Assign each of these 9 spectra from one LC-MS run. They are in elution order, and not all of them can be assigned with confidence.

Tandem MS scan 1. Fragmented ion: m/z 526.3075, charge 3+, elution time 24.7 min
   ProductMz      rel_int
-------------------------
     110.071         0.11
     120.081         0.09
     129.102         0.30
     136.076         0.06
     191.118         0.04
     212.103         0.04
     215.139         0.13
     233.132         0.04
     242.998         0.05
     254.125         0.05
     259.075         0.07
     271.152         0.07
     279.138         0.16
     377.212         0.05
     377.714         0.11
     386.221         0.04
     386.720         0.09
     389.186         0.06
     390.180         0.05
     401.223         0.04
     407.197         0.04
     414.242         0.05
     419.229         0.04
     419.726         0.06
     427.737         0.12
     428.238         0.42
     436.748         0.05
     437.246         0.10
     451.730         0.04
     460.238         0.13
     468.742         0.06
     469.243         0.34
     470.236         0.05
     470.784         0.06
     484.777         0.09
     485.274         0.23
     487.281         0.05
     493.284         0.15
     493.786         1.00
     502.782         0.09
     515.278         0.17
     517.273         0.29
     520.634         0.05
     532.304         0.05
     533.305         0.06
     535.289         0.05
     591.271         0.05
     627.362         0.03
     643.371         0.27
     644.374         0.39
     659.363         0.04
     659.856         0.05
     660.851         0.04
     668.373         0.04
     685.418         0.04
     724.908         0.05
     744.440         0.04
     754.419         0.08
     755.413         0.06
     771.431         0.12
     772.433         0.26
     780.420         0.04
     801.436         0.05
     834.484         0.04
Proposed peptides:
  KIQKHQEHILRF 0.90
Elemental formula: C72H117N23O17 | Intensity explained: 9% | Bond coverage: 4 of 11
Identified fragments: imm. H 110.07; imm. F 120.08; b8^2 515.28; precursor-NH3^3 520.63; y10-H2O^2 659.36; y10-NH3^2 659.86; y10^2 668.37; y5 685.42; y11^2 724.91
Probable co-eluting peptide: NRMLKQM(ox)L, 2+, precursor 525.28. Ions: b2 271.15; y2 279.14; y3 407.20; y4 535.29; b5 643.37; b6 771.43

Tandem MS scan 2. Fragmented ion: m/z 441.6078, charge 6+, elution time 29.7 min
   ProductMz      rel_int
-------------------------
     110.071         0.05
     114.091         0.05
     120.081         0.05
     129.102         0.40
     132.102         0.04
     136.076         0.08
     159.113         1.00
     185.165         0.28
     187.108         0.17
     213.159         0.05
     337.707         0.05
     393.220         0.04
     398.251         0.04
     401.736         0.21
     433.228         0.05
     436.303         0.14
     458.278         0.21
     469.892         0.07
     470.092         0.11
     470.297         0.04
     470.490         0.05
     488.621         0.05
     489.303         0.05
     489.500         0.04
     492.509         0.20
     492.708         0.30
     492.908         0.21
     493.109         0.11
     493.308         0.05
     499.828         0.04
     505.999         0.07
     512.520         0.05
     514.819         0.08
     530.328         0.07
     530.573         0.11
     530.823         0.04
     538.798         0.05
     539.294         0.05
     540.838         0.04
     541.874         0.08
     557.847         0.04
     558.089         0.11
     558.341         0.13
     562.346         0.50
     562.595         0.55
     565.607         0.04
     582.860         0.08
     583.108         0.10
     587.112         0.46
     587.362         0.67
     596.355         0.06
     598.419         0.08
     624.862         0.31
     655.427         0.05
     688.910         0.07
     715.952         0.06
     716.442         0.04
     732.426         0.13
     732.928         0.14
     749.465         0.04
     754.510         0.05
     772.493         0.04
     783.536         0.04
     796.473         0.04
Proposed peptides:
  SVIVKSRGIIKSKGYILQAKRRGS 0.90
Elemental formula: C117H210N38O31 | Intensity explained: 30% | Bond coverage: 10 of 23
Identified fragments: imm. Y 136.08; a2 159.11; b2 187.11; y6^2 337.71; y7-NH3^2 393.22; y7^2 401.74; y8^2 458.28; y13^3 488.62; y9^2 514.82; y10^2 596.36; y11^2 624.86; y12^2 688.91; y13^2 732.43; y13^2 iso1 732.93; y14^2 796.47

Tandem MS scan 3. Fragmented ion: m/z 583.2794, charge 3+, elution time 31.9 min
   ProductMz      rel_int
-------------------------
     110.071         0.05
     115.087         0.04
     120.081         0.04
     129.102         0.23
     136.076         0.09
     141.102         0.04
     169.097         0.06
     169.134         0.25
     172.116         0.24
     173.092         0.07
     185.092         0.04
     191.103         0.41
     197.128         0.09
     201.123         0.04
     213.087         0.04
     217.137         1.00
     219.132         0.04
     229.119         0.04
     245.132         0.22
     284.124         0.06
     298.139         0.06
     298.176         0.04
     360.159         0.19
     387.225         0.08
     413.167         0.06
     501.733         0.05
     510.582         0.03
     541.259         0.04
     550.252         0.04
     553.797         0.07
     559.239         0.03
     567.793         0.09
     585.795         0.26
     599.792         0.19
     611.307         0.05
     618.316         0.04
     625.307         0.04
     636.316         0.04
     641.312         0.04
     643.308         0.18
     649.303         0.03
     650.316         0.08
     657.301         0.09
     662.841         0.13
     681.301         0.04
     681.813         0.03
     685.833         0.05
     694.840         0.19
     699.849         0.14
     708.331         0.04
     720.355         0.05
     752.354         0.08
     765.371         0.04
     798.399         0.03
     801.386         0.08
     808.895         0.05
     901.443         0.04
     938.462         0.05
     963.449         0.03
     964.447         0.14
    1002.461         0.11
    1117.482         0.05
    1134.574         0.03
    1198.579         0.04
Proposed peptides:
  MLDPAEKDEKGM(ox)PVTA 0.90
Elemental formula: C73H122N18O27S2 | Intensity explained: 45% | Bond coverage: 6 of 15
Identified fragments: y2-H2O 173.09; y2 191.10; a2 217.14; b2 245.13; int(DPA) 284.12; int(PAE) 298.14; int(PVT) 298.18; b3 360.16; y4 387.23; int(DPAE) 413.17; int(PAEKD) 541.26; y13-CH4SO^2 662.84; b12^2 681.30; y13-H2O^2 685.83; y13^2 694.84; y14-CH4SO^2 720.36; y14^2 752.35; y15^2 808.90; y9 963.45

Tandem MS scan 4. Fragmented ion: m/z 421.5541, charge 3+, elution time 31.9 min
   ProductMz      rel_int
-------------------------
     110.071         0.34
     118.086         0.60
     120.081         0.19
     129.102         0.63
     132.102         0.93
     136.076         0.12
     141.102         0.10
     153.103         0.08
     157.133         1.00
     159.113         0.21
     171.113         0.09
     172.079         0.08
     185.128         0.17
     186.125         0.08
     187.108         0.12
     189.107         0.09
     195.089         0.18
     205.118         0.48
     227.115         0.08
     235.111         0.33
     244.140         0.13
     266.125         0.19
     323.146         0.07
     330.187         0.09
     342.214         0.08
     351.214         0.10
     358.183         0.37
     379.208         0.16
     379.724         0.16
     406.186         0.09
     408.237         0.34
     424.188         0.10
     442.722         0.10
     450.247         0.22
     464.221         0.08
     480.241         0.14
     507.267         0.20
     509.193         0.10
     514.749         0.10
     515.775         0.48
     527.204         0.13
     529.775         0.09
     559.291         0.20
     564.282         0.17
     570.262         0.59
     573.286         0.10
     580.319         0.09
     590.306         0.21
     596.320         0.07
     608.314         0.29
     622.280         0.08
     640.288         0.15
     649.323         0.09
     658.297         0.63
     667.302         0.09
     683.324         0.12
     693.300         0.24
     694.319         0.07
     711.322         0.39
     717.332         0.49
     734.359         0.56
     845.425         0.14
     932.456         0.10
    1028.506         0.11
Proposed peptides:
  SRNPDFKGGVSV 0.99
Elemental formula: C54H87N17O18 | Intensity explained: 27% | Bond coverage: 8 of 11
Identified fragments: y1 118.09; imm. F 120.08; y2-H2O 187.11; y2 205.12; b2-NH3 227.12; b2 244.14; a3 330.19; int(KGGV) 342.21; b3 358.18; b8-H2O^2 442.72; b9^2 480.24; b10^2 529.78; b11-H2O^2 564.28; b5 570.26; b11^2 573.29; b6 717.33; b7 845.43
Probable co-eluting peptide: AIGHAGTCL, 2+, precursor 421.71. Ions: y1 132.10; b2 185.13; y2 235.11; b4 379.21; b5 450.25; y5 464.22; b6 507.27; b7 608.31; y7 658.30; b8 711.32

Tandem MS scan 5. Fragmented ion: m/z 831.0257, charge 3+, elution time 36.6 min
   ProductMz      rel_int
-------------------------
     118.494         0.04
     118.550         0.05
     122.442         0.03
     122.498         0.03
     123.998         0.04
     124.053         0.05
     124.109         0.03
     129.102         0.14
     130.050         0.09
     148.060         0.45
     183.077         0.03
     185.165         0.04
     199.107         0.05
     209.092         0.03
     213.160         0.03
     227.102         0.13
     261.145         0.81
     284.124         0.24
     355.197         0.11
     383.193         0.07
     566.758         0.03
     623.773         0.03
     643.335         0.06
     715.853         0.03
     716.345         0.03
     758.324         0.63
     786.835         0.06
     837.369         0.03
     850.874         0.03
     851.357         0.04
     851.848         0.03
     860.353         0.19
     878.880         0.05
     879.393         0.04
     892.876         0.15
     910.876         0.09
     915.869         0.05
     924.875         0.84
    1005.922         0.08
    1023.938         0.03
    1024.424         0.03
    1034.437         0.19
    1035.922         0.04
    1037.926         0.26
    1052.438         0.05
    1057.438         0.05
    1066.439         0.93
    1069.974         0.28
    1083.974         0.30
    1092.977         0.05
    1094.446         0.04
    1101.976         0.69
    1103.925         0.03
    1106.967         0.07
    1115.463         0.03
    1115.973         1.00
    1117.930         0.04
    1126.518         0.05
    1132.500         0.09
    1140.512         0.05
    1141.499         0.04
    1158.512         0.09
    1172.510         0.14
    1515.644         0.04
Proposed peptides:
  (ac)-SASQDSRSRDNGPDGM(ox)EPEGVIE 0.98
Elemental formula: C97H155N31O44S | Intensity explained: 67% | Bond coverage: 11 of 22
Identified fragments: b1 130.05; y1 148.06; b2-H2O 183.08; int(VI-CO) 185.17; int(EP-CO) 199.11; int(EP-H2O) 209.09; int(VI) 213.16; int(EP) 227.10; y2 261.15; int(PEG) 284.12; int(PEGV) 383.19; b10^2 566.76; b11^2 623.77; y6 643.34; b14^2 758.32; b15^2 786.84; b16-NH3^2 851.85; b16^2 860.35; b17-H2O^2 915.87; b17^2 924.88; b19^2 1037.93; b20^2 1066.44; b21-H2O^2 1106.97; b10-NH3 1115.46; b21^2 1115.97; b10 1132.50; b22^2 1172.51; b14 1515.64

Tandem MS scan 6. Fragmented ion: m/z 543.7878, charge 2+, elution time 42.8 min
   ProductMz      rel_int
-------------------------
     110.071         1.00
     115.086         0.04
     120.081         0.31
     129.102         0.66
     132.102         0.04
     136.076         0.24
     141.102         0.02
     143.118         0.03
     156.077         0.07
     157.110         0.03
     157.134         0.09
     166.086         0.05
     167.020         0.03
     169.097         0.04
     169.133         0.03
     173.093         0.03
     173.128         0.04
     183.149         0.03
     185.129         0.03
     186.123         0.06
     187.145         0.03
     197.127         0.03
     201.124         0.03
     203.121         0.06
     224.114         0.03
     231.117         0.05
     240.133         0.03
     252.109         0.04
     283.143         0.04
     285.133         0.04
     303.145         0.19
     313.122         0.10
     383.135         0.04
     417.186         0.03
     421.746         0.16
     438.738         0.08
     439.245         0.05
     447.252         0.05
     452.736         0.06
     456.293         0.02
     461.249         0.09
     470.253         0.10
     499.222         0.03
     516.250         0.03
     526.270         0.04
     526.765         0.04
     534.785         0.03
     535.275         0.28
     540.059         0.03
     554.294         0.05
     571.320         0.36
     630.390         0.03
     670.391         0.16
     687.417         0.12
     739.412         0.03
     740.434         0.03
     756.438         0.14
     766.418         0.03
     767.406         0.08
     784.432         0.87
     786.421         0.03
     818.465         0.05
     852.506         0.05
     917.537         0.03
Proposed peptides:
  RVSLDVNHF 0.99
Elemental formula: C48H75N15O14 | Intensity explained: 58% | Bond coverage: 5 of 8
Identified fragments: imm. H 110.07; imm. F 120.08; y1 166.09; int(SL-CO) 173.13; int(SL) 201.12; int(NH-CO) 224.11; int(NH) 252.11; y2-H2O 285.13; y2 303.15; y3 417.19; b8-NH3^2 452.74; b4 456.29; b8^2 461.25; precursor-H2O^2 534.79; precursor-NH3^2 535.28; b5-NH3 554.29; b5 571.32; b6 670.39; a7 756.44; b7-H2O 766.42; b7-NH3 767.41; b7 784.43

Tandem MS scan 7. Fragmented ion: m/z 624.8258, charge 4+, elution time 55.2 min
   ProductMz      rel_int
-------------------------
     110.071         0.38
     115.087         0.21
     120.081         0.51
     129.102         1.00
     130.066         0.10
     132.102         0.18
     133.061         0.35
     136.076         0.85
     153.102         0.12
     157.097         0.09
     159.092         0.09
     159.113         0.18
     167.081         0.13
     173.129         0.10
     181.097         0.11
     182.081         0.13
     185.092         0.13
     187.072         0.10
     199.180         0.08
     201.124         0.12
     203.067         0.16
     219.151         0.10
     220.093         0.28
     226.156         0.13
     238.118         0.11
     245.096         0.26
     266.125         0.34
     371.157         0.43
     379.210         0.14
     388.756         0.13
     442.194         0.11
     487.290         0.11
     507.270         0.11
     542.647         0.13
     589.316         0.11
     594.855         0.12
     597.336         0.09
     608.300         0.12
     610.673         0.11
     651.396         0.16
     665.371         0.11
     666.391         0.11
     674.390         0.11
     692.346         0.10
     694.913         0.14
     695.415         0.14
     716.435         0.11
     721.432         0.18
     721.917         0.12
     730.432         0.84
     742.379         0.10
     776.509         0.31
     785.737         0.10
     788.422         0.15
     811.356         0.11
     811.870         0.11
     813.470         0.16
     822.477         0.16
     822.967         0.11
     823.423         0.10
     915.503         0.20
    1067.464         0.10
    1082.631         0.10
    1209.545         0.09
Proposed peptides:
  AAYGHFGRDSFPWEVPKKLKY 0.60
Identified fragments: imm. H 110.07; a2 115.09; imm. F 120.08; imm. Y 136.08; imm. W 159.09; y1 182.08; y6^2 388.76; y6 776.51; b14^2 811.36; b11 1209.55

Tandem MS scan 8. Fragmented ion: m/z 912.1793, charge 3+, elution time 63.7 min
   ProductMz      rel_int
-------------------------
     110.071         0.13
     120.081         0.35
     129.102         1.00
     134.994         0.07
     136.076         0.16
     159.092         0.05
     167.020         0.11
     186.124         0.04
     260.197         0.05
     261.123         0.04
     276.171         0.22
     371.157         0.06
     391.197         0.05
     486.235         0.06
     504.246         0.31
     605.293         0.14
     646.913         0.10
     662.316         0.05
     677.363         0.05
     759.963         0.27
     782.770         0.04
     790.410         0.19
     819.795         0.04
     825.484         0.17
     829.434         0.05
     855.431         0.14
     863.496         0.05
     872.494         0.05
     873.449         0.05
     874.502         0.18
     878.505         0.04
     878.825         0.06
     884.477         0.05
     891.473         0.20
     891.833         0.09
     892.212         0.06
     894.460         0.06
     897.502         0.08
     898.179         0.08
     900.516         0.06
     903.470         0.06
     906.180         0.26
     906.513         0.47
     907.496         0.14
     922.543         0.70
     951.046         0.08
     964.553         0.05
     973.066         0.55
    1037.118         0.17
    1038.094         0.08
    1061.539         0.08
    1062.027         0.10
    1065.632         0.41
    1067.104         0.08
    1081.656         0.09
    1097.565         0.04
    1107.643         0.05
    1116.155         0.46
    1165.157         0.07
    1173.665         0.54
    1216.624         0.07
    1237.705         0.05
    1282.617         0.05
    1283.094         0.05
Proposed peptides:
  (ac)-AFKDTGKTPVEPEVAIHRIRITLT 0.90
Elemental formula: C123H204N34O36 | Intensity explained: 62% | Bond coverage: 10 of 23
Identified fragments: imm. H 110.07; imm. F 120.08; int(GK) 186.12; b2 261.12; int(FK) 276.17; int(FKD) 391.20; b4-H2O 486.24; b4 504.25; b5 605.29; y11^2 646.91; b6 662.32; y13^2 759.96; b7 790.41; b8-H2O 873.45; y23^3 874.50; precursor-H2O^3 906.18; precursor-NH3^3 906.51; y16^2 922.54; y17-NH3^2 964.55; y17^2 973.07; y18^2 1037.12; y19^2 1065.63; y20-NH3^2 1107.64; y20^2 1116.16; y21-NH3^2 1165.16; y21^2 1173.67; b11 1216.62; y22^2 1237.71

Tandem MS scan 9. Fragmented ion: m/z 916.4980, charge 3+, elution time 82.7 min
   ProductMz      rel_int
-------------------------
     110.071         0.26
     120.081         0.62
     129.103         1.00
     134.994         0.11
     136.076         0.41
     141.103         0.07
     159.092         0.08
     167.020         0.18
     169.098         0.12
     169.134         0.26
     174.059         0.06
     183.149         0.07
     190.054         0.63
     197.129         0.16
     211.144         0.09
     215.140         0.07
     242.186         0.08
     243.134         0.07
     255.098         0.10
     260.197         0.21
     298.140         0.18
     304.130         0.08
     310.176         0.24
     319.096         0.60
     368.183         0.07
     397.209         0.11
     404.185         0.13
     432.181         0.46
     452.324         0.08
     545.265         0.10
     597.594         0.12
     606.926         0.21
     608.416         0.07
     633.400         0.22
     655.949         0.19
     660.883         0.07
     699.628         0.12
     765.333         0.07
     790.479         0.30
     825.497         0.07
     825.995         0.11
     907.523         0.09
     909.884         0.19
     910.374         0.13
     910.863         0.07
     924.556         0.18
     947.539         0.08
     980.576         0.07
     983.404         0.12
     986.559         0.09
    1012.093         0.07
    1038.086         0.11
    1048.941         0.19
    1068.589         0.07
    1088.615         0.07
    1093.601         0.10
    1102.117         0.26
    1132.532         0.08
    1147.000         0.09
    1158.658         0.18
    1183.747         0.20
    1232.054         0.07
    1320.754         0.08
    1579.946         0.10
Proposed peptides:
  (ac)-M(ox)ELIQDTSRPPLEYVKGVPLIKY 0.90
Elemental formula: C126H203N29O37S | Intensity explained: 35% | Bond coverage: 9 of 22
Identified fragments: imm. Y 136.08; b1 190.05; b2-CH4SO 255.10; y2 310.18; b2 319.10; b3-CH4SO 368.18; a3 404.19; b3 432.18; int(PLIK) 452.32; b4 545.27; y5 633.40; y17^2 980.58; y18^2 1038.09; y19-NH3^2 1093.60; y19^2 1102.12; b9 1132.53; y20^2 1158.66

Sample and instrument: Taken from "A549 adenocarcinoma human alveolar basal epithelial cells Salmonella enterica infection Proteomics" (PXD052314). Species in the dataset: Escherichia coli and Homo sapiens. The study asks whether proteasome-derived peptides act as antimicrobial defense peptides and how proteasome composition changes during bacterial infection. A549 lung epithelial cells were infected with Salmonella enterica for 1 or 4 hours in triplicate and analysed by whole-cell shotgun proteomics, peptidomics of proteasome-derived peptides (MAPP) and proteasome pull-down proteomics. Recorded for this sample: strain: A549; material: cells. No protease was added before measurement. Data were collected with HCD fragmentation on Orbitrap Exploris 480.